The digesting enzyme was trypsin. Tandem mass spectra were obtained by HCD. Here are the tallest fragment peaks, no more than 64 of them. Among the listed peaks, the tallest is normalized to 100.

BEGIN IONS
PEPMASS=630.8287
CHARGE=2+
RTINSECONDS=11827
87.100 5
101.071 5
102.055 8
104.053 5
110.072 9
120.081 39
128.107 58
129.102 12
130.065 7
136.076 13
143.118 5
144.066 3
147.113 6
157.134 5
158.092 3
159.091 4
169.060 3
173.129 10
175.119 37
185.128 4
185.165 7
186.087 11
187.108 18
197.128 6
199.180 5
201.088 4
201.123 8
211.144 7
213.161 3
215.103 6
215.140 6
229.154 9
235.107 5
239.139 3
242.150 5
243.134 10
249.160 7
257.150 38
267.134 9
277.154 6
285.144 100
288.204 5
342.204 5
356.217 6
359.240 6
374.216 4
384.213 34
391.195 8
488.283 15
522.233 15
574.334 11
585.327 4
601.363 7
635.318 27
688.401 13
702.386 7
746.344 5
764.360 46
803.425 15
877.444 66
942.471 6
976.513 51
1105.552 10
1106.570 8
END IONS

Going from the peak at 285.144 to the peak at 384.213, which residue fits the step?
The spacing of 99.069 matches valine (V), whose residue mass is 99.068.

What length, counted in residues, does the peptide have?
Peptide length = 10 residues.

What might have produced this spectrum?
[Acetyl]-IEVIEIMTDR
ID confidence: 99%
Other candidates: none

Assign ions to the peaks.
mz,ion
175.119,y1+
391.195,y3+
522.233,y4+
635.318,y5+
764.360,y6+
877.444,y7+
976.513,y8+
1105.552,y9+
285.144,b2+
384.213,b3+
158.092,y1-NH3+
746.344,y6-H2O+
267.134,b2-H2O+
128.107,a1+
257.150,a2+
356.217,a3+
185.165,internal VI-CO
213.161,internal VI
215.140,internal IE-CO
243.134,internal IE
342.204,internal EVI
102.055,immonium E
104.053,immonium M

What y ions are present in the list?
y1, y3, y4, y5, y6, y7, y8 and y9.

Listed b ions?
b2 and b3.

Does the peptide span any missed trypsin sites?
The peptide contains none.